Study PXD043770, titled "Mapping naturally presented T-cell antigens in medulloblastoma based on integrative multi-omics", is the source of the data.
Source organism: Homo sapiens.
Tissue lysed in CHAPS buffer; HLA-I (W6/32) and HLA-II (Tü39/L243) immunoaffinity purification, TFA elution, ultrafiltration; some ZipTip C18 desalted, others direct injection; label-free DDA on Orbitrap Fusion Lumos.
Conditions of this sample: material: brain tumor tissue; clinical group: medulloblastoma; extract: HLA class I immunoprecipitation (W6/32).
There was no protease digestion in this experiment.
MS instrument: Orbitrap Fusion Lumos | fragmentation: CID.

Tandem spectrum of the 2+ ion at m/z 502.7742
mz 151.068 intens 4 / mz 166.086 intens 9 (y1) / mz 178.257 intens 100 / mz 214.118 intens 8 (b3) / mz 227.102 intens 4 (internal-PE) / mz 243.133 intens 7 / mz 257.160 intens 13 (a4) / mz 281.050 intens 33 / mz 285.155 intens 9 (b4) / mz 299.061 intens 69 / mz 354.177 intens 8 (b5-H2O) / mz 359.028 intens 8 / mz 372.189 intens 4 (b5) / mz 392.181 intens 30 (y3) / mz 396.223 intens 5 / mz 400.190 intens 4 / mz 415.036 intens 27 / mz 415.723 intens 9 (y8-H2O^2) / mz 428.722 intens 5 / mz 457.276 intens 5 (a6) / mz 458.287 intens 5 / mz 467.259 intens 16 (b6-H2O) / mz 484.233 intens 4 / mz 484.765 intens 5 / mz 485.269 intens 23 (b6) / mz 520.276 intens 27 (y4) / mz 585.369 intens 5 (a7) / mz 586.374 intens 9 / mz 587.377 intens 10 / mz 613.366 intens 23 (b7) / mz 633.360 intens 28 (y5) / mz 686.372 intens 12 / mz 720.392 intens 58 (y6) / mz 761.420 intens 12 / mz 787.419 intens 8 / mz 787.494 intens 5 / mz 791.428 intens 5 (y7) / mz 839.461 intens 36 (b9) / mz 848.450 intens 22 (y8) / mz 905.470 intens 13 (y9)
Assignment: VGGASLKPEF (99%)
Monoisotopic mass: 1003.5338 Da
Matched intensity: 52%
Bond coverage: 8 of 9
Protein match: Triosephosphate isomerase (TPI1, P60174)
Position in protein: 232-241
Taxon: Homo sapiens
Neutral mass: 1003.534 Da